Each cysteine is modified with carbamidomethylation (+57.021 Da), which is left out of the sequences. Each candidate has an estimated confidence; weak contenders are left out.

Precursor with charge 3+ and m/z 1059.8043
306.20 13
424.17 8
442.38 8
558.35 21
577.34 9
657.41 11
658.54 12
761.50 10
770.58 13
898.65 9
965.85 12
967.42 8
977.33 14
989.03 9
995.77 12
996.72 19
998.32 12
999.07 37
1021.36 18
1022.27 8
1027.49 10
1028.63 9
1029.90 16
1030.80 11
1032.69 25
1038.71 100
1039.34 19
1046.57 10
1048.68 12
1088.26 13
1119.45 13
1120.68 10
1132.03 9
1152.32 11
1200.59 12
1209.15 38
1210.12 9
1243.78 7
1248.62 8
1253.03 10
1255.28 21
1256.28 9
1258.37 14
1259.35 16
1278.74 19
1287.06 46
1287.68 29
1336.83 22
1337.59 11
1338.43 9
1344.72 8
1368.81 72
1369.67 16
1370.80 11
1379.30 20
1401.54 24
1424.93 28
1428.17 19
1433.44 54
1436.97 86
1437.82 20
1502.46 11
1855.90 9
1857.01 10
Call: ALKEYGVDEDQYSNEDEM[Oxidation]FQLVHDMR
Chance of being right: 0.90
Formula: C135H201N35O50S2
Mass error: +6.5 ppm
Backbone bonds with an ion: 14 of 25
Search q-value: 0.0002
Protein's organism: Staphylococcus aureus
Observed mass: 3176.391 Da
Stretches of unproven order: A1-K3, D8-D10, Y12-F19
Peak labels: {"b24++": 1436.97, "y22++": 1368.81, "y23++": 1433.44, "y21++": 1287.06, "y19++": 1209.15, "y4": 558.35, "b23++": 1379.30, "y16++": 1029.90, "y20++": 1258.37, "y2": 306.20, "y6": 770.58, "y15++": 965.85, "b25++": 1502.46, "y5": 657.41, "y8-H2O": 1027.49, "b7": 761.50, "y7": 898.65, "a5": 577.34, "b4-H2O": 424.17, "b4": 442.38, "b11": 1248.62}

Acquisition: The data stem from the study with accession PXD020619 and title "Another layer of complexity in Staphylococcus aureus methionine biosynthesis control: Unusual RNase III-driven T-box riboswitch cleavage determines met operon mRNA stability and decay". The sample derives from Staphylococcus aureus subsp. aureus str. Newman. Conditions of this sample: strain: Newman; material: cells; medium: chemically defined medium without methionine; treatment: methionine addition after methionine deprivation; dose: 10 mM methionine; time: 60 min after methionine addition; method: Orbitrap Elite, label-free. Protease: trypsin. Fragmentation | CID. Fragment tolerance: 0.5 m/z.